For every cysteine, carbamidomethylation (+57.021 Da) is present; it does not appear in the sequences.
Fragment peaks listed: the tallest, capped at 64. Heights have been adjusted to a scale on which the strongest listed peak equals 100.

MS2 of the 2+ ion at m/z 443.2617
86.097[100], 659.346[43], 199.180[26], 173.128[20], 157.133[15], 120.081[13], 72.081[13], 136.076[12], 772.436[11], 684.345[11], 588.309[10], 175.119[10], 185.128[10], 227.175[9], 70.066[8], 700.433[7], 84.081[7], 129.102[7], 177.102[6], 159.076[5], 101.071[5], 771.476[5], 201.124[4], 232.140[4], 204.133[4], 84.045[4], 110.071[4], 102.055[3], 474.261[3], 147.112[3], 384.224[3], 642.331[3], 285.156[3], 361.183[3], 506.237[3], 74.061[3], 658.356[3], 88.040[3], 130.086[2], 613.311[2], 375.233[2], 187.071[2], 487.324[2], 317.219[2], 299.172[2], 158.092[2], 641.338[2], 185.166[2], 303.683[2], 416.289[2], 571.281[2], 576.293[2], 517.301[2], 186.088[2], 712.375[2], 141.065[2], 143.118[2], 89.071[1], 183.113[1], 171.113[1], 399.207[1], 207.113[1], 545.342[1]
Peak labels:
- y1 +R, 175.119
- y2 +G, 232.140
- y3 +E, 361.183
- y5 +NL, 588.309
- y6 +A, 659.346
- y7 +L, 772.436
- b2 +IL, 227.175
- y1-NH3, 158.092
- y5-NH3, 571.281
- y6-H2O, 641.338
- a2, 199.180
- internal LA-CO, 157.133
- internal EG-CO, 159.076
- internal LA, 185.128
- internal AN, 186.088
- internal EG, 187.071
- internal LAN, 299.172
- Imm-E-H2O, 84.045
- Imm-L/I, 86.097
- Imm-E, 102.055
Candidates, best first: {"ILANLEGR": "near certain, 99%"}
Theoretical neutral mass: 884.5080 Da
Matched intensity: 59%
Bonds covered: 6 of 7
Neutral mass: 884.509 Da
Residues the ladder does not order: N4-L5

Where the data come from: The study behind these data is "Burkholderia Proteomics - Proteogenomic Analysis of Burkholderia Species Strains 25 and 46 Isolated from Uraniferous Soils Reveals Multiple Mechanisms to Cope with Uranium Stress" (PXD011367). Species of origin: Burkholderia sp. H5.7(2011). Conditions of this sample: strain: SRS-46; genome: SAMN08567954; material: cells; treatment: uranyl nitrate; dose: 1000 µM uranium; time: 1 day; medium: 4 M medium with 0.04% yeast extract. The enzyme used for digestion was trypsin. The data come from Q Exactive.